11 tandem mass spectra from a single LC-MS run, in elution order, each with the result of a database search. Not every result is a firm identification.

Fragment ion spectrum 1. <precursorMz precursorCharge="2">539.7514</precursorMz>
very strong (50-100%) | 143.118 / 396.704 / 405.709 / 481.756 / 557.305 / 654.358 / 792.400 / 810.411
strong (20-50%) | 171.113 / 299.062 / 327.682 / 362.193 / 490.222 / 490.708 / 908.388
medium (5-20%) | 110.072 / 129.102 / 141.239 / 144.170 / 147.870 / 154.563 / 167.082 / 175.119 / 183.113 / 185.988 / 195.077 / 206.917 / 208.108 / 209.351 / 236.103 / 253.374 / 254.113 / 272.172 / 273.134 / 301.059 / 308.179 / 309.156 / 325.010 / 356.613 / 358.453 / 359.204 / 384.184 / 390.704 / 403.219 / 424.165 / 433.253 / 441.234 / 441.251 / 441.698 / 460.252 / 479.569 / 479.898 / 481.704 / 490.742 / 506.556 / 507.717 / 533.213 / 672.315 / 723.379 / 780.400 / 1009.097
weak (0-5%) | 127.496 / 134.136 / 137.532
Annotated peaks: 143.118: a2, 171.113: b2, 175.119: y1, 272.172: y2, 327.682: y6^2+, 359.204: y3, 362.193: y7-H3PO4^2+, 405.709: y8-H3PO4^2+, 460.252: y4, 557.305: y5, 654.358: y6, 723.379: y7-H3PO4, 810.411: y8-H3PO4, 908.388: y8
Matches:
1. AVSS(ph)PPTSPR [almost certain, 99%]

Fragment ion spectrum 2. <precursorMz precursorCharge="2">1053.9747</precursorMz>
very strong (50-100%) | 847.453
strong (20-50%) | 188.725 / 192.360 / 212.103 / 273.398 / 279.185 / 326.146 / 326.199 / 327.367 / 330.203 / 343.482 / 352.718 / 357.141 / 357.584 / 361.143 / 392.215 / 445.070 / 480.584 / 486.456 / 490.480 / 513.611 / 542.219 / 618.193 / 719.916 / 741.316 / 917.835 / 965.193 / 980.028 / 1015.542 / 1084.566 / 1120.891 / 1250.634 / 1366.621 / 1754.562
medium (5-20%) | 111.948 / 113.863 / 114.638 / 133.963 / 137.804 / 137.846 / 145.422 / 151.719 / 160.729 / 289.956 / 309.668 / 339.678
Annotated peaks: 212.103: b2, 326.146: b3, 392.215: y4, 542.219: b5, 741.316: b7, 847.453: y9, 1015.542: y11, 1084.566: y12-H3PO4, 1366.621: y14
Matches:
1. PNNSEQAPSS(ph)PAPGTSLSASK [highly likely, 85%]

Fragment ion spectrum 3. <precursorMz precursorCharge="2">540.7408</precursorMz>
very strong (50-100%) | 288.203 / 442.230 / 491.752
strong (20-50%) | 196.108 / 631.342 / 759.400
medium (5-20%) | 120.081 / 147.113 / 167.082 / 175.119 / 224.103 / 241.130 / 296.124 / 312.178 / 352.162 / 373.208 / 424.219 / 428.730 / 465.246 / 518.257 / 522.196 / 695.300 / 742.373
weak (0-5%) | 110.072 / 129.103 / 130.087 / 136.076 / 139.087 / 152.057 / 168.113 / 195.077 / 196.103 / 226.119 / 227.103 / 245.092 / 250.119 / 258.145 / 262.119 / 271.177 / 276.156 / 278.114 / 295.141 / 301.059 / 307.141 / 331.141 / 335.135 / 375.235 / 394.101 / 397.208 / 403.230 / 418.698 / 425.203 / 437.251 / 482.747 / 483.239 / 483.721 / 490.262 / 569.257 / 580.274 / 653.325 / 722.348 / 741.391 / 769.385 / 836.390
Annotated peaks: 175.119: y1, 224.103: b3-H3PO4, 226.119: PQ internal, 271.177: y2-NH3, 288.203: y2, 352.162: b4-H3PO4, 403.230: y3, 428.730: y7^2+, 465.246: b5-H3PO4, 491.752: prec-H3PO4^2+, 518.257: y4, 569.257: PQLDD internal, 580.274: b6-H3PO4, 631.342: y5, 695.300: b7-H3PO4, 741.391: y6-H2O, 742.373: y6-NH3, 759.400: y6
Matches:
1. GS(ph)PQLDDIR [almost certain, 99%]

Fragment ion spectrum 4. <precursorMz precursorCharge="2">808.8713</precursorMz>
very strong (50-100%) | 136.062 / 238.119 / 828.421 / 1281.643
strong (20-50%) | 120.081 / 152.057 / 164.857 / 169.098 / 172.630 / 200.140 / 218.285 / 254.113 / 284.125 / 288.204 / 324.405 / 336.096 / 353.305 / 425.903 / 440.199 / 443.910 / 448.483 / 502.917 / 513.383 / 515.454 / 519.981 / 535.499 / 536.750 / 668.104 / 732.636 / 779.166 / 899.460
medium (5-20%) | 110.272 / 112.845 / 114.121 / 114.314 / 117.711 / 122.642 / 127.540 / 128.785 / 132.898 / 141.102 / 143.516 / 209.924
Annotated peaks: 238.119: b3-H3PO4, 284.125: PAD internal, 288.204: y2, 336.096: b3, 828.421: y7, 899.460: y8, 1281.643: y12
Matches:
1. S(ph)PAPADVAPAQEDLR [more likely than not, 80%]

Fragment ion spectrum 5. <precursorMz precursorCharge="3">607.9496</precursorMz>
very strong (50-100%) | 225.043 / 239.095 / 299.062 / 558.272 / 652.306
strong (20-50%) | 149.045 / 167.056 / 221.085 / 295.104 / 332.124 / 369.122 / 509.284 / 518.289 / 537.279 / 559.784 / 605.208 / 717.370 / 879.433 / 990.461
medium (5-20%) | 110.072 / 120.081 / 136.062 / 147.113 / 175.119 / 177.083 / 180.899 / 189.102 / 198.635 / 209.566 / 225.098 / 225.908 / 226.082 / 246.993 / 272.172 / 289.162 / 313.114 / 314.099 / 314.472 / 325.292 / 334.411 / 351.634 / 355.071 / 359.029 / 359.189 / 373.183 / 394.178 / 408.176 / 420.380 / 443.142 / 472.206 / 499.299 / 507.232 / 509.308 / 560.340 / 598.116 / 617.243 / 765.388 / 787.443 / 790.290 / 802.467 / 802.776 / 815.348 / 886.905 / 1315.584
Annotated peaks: 110.072: Imm-H, 120.081: Imm-F, 175.119: y1, 225.098: b2, 351.634: b7^2+, 359.189: b8-H3PO4^2+, 373.183: y3-NH3, 408.176: b8^2+, 472.206: b9^2+, 507.232: b6-H3PO4, 537.279: y4, 605.208: b6, 652.306: y5, 717.370: b8-H3PO4, 765.388: y6, 815.348: b8, 879.433: y7, 990.461: y8-NH3
Matches:
1. SHS(ph)VGGPLQNIDFSQR [highly likely, 90%]
2. S(ph)HSVGGPLQNIDFSQR [less likely, 10%]

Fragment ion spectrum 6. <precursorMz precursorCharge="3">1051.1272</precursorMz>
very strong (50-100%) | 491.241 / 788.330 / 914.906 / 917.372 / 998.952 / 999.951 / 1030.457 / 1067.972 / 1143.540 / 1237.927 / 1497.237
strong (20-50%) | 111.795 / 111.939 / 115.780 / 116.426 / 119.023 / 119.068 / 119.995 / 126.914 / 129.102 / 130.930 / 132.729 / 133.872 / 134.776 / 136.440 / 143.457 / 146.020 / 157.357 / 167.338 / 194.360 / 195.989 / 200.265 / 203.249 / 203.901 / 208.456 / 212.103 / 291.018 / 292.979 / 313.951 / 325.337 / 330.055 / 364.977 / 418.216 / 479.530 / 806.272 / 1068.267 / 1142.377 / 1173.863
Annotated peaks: 212.103: b3-H2O, 491.241: y4, 788.330: y6, 914.906: y17^2+, 917.372: y7, 998.952: y19^2+, 1030.457: y8, 1143.540: y9
Matches:
1. AASSAAAASAAASS(ph)PAGGGGEAQELLEHC(cam)GVC(cam)R [less likely, 25%]
2. AAS(ph)SAAAASAAASSPAGGGGEAQELLEHC(cam)GVC(cam)R [less likely, 10%]
3. AASSAAAASAAAS(ph)SPAGGGGEAQELLEHC(cam)GVC(cam)R [less likely, 10%]
4. AASSAAAAS(ph)AAASSPAGGGGEAQELLEHC(cam)GVC(cam)R [less likely, 10%]

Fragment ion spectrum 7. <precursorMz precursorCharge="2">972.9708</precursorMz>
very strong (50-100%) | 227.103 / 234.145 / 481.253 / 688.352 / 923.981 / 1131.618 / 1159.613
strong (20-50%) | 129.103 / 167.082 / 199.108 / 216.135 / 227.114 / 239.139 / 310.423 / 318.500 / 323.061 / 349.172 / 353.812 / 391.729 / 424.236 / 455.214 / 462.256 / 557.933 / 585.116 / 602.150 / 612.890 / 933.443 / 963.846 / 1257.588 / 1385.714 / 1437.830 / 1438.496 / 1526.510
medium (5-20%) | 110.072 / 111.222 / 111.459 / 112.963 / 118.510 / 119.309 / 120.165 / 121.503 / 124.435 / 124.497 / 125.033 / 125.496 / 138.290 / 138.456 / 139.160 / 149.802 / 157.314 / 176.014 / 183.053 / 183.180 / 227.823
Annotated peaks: 129.103: y1-H2O, 216.135: y2-H2O, 227.114: b2-NH3, 234.145: y2, 349.172: y3, 455.214: PELD internal, 462.256: y4, 481.253: b5-H3PO4, 688.352: y6, 923.981: prec-H3PO4^2+, 933.443: b9-H3PO4, 1159.613: b11-H3PO4, 1257.588: b11, 1385.714: b13-H3PO4
Matches:
1. SRPAS(ph)PEPELLPELDSK [more likely than not, 80%]
2. S(ph)RPASPEPELLPELDSK [less likely, 10%]

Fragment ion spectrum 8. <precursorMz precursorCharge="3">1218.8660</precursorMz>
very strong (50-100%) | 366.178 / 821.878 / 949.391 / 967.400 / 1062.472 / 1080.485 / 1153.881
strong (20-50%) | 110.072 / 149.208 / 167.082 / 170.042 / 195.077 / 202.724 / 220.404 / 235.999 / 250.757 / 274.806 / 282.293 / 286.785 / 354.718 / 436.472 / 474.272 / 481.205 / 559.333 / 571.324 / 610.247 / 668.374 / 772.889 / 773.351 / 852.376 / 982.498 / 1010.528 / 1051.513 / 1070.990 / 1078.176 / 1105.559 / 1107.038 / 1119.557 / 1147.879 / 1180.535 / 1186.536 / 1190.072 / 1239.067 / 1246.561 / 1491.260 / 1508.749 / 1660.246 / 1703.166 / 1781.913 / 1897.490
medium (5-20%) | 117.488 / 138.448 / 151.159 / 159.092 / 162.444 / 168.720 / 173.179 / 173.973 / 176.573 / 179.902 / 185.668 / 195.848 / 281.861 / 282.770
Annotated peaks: 110.072: Imm-H, 366.178: b3, 481.205: b4, 610.247: b5, 772.889: y14-H3PO4^2+, 773.351: y13^2+, 821.878: y14^2+, 852.376: b7, 949.391: b8-H2O, 967.400: b8, 982.498: y8, 1051.513: y9-H3PO4, 1062.472: b9-H2O, 1080.485: b9, 1107.038: y20-H3PO4^2+, 1239.067: y22-H3PO4^2+, 1246.561: b11-H3PO4
Matches:
1. EVHDELEDLPS(ph)PPPPLS(ph)PPPTTS(ph)PHKQTEDK [highly likely, 85%]

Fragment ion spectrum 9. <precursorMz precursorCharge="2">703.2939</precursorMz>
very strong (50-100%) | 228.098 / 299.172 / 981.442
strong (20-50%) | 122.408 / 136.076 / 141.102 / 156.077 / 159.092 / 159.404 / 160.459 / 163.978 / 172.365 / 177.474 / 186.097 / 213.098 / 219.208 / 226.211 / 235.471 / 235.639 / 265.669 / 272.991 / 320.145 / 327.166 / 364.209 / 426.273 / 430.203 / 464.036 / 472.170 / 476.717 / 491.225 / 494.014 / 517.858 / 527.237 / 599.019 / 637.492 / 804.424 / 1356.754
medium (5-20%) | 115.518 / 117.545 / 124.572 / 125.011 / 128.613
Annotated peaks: 156.077: y1, 159.092: Imm-W, 213.098: y2, 228.098: b3-H3PO4, 327.166: b4-H3PO4, 491.225: y9^2+, 527.237: y5, 981.442: y9
Matches:
1. S(ph)ASVPDELGAWGH [about even, 50%]
2. SAS(ph)VPDELGAWGH [about even, 40%]

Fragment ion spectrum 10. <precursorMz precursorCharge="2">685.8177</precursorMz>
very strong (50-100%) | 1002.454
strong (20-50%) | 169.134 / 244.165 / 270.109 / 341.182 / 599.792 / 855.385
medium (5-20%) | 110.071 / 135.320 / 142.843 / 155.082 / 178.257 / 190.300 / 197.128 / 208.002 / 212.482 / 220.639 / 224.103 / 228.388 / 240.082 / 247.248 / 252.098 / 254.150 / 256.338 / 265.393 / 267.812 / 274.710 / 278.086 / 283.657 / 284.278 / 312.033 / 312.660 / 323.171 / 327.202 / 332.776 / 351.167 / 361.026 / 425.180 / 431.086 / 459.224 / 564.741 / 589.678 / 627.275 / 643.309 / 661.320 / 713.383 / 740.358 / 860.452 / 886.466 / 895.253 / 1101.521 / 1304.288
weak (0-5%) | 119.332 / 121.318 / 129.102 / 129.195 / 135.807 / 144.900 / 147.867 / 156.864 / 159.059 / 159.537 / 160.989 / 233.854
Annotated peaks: 129.102: y1-H2O, 155.082: GP internal, 169.134: PV-CO internal, 197.128: PV internal, 244.165: y2, 252.098: b3-H2O, 254.150: GPV internal, 270.109: b3, 327.202: y3-H3PO4, 351.167: b4-H2O, 425.180: y3, 459.224: PVFD internal, 599.792: y10^2+, 627.275: y5, 740.358: y6, 855.385: y7, 1002.454: y8, 1101.521: y9
Matches:
1. DGPVFDLTTT(ph)PK [almost certain, 98%]

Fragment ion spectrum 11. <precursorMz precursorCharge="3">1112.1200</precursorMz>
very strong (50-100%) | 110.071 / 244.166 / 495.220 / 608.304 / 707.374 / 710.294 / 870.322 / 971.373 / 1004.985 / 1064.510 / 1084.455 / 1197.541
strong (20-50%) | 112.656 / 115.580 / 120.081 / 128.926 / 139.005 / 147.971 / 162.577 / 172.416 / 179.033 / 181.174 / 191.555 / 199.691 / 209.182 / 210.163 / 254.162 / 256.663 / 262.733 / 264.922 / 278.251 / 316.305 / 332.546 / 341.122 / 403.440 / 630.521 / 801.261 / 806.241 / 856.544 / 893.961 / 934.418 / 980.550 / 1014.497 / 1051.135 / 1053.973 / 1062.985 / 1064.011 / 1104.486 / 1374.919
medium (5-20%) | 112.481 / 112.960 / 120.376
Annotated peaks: 110.071: Imm-H, 120.081: Imm-F, 495.220: b5-H3PO4, 710.294: y5, 870.322: y6, 971.373: y7, 1084.455: y8, 1197.541: y9
Matches:
1. QGT(ph)PEASSHDEN(deam)GTPDAFSQLLTC(cam)PYC(cam)DR [less likely, 35%]
2. QGT(ph)PEASSHDENGTPDAFSQLLTC(cam)PYC(cam)DR as its M+1 isotope [less likely, 10%]

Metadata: Taxon: Mus musculus. The peptides come from proteins digested with trypsin. Recorded on LTQ Orbitrap Elite.